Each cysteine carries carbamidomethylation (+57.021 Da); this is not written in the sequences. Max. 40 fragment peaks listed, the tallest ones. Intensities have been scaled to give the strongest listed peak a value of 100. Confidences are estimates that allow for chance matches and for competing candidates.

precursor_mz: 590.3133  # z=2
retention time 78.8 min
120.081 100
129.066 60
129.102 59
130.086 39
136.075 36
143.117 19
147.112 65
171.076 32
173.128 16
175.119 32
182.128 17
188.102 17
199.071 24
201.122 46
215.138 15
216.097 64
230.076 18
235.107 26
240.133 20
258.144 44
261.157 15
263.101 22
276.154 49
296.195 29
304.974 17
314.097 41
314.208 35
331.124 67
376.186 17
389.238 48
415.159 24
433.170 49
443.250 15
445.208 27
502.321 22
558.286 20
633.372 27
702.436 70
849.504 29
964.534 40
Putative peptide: TNDFLSLLEK
Match confidence: high, 99%
Modifications: none | Calculated monoisotopic mass: 1178.6183 Da | Mass error: -5.3 ppm | Bond coverage: 7 of 9 | From protein: Histone acetyltransferase type B catalytic subunit (Hat1, Q8BY71) | Position in protein: 120-129 | Taxon: Mus musculus | Precursor neutral mass: 1178.612 Da
Assignments: 120.08 (immonium F), 129.10 (y1-18), 130.09 (y1-17), 147.11 (y1), 173.13 (internal-LS-28), 188.10 (a2), 199.07 (b2-17), 201.12 (internal-LS), 216.10 (b2), 230.08 (internal-ND), 235.11 (internal-DF-28), 258.14 (y2-18), 261.16 (internal-FL), 263.10 (internal-DF), 276.15 (y2), 296.20 (internal-LSL-18), 314.10 (b3-17), 314.21 (internal-LSL), 331.12 (b3), 376.19 (internal-DFL), 389.24 (y3), 443.25 (internal-SLLE), 502.32 (y4), 702.44 (y6), 849.50 (y7), 964.53 (y8)

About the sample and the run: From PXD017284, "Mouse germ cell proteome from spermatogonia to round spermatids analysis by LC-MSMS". Derived from Mus musculus. Proteolysis: trypsin. Acquired on Q Exactive HF with HCD.